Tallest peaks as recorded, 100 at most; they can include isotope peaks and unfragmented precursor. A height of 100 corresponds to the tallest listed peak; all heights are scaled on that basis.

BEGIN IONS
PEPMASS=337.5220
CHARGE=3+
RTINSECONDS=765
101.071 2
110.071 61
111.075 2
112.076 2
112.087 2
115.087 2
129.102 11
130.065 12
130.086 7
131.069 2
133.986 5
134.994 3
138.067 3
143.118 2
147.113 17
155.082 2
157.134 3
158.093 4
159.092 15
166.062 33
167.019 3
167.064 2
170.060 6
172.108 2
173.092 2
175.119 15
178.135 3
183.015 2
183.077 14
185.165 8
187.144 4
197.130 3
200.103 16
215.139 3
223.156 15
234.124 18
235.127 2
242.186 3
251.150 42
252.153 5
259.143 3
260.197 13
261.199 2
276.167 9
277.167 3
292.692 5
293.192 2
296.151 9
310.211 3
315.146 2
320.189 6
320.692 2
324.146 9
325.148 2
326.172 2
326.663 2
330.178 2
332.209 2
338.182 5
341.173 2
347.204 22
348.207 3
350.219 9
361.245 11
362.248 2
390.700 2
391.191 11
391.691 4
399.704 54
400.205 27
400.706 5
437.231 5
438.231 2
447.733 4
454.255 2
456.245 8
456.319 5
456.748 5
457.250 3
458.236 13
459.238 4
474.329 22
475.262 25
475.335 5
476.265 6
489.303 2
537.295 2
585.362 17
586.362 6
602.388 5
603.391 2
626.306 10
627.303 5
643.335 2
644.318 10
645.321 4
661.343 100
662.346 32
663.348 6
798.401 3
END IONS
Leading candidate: VIHWQATR
Match probability: 99%
Other candidates: nothing close
Mods: none | Elemental formula: C46H71N15O11 | Monoisotopic mass: 1009.5457 Da | Explained intensity: 66% | Backbone bonds with an ion: 7 of 7 | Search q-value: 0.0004 | Protein: ATP-dependent 6-phosphofructokinase subunit beta (PFK2, P16862) | Protein's organism: Saccharomyces cerevisiae | Observed mass: 1009.544 Da | Order not shown by the fragments: none
Peak labels:
y(5)	661.343
immonium H	110.071
y(6)++	399.704
internal IH	251.150
y(5) isotope	662.346
y(6)++ isotope	400.205
y(4)	475.262
y(3)	347.204
internal QA	200.103
y(1)	175.119
immonium W	159.092
internal IH-CO	223.156
y(4)-NH3	458.236
y(6)-NH3++	391.191
y(5)-NH3	644.318
b(3)	350.219
y(2)	276.167
internal HW	324.146
internal HW-CO	296.151
a(2)	185.165
y(7)++	456.245
y(4) isotope	476.265
y(5) 2nd isotope	663.348
internal IH isotope	252.153
internal IHW	437.231
y(7)++ isotope	456.748
y(6)++ 2nd isotope	400.706
y(6)-NH3++ isotope	391.691
y(4)-NH3 isotope	459.238
y(5)-NH3 isotope	645.321
y(1)-NH3	158.093
y(7)-NH3++	447.733
y(6)	798.401
y(3) isotope	348.207
y(2) isotope	277.167
y(4)-H2O	457.250
y(2)-NH3	259.143
immonium H isotope	111.075
immonium Q	101.071
internal WQ	315.146
immonium R-NH3	112.087
y(3)-NH3	330.178
internal QA-CO	172.108
internal AT	173.092
internal HW isotope	325.148
b(3)-H2O	332.209
y(5)-H2O	643.335
internal IHW isotope	438.231
internal AT-H2O	155.082
y(6)-H2O++	390.700

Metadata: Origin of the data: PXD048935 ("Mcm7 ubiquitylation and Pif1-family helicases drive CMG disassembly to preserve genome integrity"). Material from Saccharomyces cerevisiae was analysed. The study asks which proteins partner with the F-box protein Dia2 of the SCF-Dia2 ubiquitin ligase in budding yeast, and which partners depend on the Dia2 TPR domain. Protein A-tagged Dia2 or Dia2∆TPR was immunoprecipitated from S-phase cell extracts. Controls were TAP tag alone and TAP-tagged Sld5 of the CMG helicase. IgG bead immunoprecipitation from S-phase yeast extracts; SDS-PAGE on 4-12% Bis-Tris gels; each lane cut into 40 slices, trypsin digested (GeLC40); LC-MS/MS on Orbitrap Exploris 480; Scaffold analysis. Recorded for this sample: strain: W303 background; material: cell extract immunoprecipitate; time: mid S-phase; extract: IgG immunoprecipitation, gel lane cut into 40 slices. Protein digestion was performed with trypsin. Measurements were performed with Orbitrap Exploris 480 as the instrument.